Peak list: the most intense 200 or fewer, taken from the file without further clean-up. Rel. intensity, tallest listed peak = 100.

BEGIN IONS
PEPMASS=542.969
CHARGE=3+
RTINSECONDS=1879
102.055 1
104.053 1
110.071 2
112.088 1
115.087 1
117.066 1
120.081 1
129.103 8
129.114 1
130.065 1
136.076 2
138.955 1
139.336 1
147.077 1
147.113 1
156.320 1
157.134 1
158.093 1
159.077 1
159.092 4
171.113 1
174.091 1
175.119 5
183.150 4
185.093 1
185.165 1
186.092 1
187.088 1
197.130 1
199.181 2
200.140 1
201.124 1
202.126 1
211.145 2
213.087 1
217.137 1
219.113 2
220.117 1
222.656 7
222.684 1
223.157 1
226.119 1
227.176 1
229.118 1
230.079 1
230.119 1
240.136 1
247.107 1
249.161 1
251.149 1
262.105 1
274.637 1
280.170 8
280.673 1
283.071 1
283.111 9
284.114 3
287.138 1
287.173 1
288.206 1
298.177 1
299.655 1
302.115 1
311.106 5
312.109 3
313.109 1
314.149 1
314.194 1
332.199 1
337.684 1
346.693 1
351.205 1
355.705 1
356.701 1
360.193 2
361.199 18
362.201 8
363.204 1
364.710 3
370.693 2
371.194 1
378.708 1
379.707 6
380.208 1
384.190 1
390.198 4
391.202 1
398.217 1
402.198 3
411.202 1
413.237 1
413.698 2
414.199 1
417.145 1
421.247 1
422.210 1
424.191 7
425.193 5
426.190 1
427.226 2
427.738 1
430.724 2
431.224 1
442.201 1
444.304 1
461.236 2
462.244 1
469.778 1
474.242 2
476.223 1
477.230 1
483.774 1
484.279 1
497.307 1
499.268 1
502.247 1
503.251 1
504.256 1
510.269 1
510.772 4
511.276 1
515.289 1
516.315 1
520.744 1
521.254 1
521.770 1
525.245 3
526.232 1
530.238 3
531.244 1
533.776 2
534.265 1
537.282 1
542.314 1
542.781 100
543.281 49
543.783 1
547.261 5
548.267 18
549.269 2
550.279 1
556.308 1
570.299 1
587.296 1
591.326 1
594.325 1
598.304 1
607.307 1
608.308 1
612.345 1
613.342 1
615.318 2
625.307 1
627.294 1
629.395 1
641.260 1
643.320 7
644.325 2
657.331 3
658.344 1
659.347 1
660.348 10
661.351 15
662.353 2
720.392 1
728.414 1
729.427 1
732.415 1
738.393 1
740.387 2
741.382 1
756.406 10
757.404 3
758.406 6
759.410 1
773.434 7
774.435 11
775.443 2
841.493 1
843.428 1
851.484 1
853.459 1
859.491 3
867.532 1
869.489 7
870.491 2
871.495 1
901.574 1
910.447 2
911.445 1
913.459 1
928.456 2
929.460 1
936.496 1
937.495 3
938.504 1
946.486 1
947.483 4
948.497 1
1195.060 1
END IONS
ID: GSTFHIILPISAKDQ (confidence 0.99)
Modifications: none
Elemental formula: C74H119N19O22
Monoisotopic mass: 1625.8777 Da
Intensity explained: 22%
Source protein: histidine kinase (MMP1303, Q6LXP6)
Protein positions: 625-639
Protein's organism: Methanococcus maripaludis
Residues whose order the peaks leave open: G1-H5
Matched peaks: 110.071: immonium H, 117.066: a2, 120.081: immonium F, 147.077: y1, 187.088: y3-NH3++, 262.105: y2, 274.637: y5++, 287.173: SAK internal, 298.177: PIS internal, 378.708: b7++, 379.707: y7++, 380.208: y7++ 13C, 390.198: y3, 391.202: y3 13C, 398.217: FHI internal, 402.198: SAKD internal, 427.738: y8-NH3++, 461.236: y4, 462.244: y4 13C, 483.774: b9++, 484.279: b9++ 13C, 497.307: PISAK internal, 499.268: TFHI internal, 530.238: b5, 531.244: b5 13C, 548.267: y5, 549.269: y5 13C, 625.307: b6-H2O, 643.320: b6, 644.325: b6 13C, 661.351: y6, 662.353: y6 13C, 728.414: a7, 738.393: b7-H2O, 740.387: y7-H2O, 756.406: b7, 757.404: b7 13C, 758.406: y7, 759.410: y7 13C, 841.493: a8, 851.484: b8-H2O, 869.489: b8, 870.491: b8 13C, 871.495: b8 13C2
Probable second peptide in the scan: M(+15.99)YLIADWR (2+), giving 175.119: y1, 311.106: b2, 361.199: y2, 424.191: b3, 476.223: y3, 547.261: y4, 660.348: y5, 773.434: y6, 936.496: y7

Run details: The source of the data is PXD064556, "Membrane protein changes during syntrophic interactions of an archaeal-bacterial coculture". Species listed for the study: Nitratidesulfovibrio vulgaris str. Hildenborough and Methanococcus maripaludis S2. Recorded for this sample: treatment: monoculture; material: whole cells; medium: CCMA medium, anaerobic, 37 °C; time: stationary phase. Digestion: trypsin. The peptide ions were fragmented by HCD; the mass spectrometer was Orbitrap Exploris 480.